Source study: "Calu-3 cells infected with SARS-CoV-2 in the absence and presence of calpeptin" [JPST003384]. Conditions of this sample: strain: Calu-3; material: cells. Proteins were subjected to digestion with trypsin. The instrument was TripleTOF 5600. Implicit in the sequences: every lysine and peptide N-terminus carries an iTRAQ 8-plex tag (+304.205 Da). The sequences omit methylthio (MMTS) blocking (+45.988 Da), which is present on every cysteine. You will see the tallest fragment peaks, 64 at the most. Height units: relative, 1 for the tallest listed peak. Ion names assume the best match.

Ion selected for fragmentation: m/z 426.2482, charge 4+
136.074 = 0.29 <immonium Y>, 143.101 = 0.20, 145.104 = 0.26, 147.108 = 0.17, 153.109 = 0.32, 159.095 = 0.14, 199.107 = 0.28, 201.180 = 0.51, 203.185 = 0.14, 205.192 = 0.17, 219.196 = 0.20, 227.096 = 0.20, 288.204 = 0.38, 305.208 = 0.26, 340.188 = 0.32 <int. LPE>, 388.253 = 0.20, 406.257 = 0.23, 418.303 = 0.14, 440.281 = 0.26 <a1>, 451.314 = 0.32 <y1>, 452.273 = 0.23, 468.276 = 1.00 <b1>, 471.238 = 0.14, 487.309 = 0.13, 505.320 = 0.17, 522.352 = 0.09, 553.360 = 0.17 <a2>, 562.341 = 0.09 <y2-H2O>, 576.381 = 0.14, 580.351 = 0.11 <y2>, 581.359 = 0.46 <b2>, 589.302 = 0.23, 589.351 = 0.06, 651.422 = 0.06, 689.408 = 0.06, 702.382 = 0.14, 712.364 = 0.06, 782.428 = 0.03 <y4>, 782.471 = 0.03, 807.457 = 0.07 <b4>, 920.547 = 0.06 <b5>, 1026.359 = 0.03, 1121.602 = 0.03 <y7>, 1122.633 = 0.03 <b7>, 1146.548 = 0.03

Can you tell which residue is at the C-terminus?
The residue is lysine (K).

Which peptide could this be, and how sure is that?
YLPELMAEK
Conf.: 0.99

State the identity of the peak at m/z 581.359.
m/z: 581.359 | Ion: b2 | Description: the first 2 residues (YL), charge 1+

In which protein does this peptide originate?
KH domain-containing, RNA-binding, signal transduction-associated protein 1 (KHDRBS1, Q07666), residues 103 to 111; number of other genes with the same peptide: 2.

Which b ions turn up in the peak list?
b1, b2, b4, b5 and b7.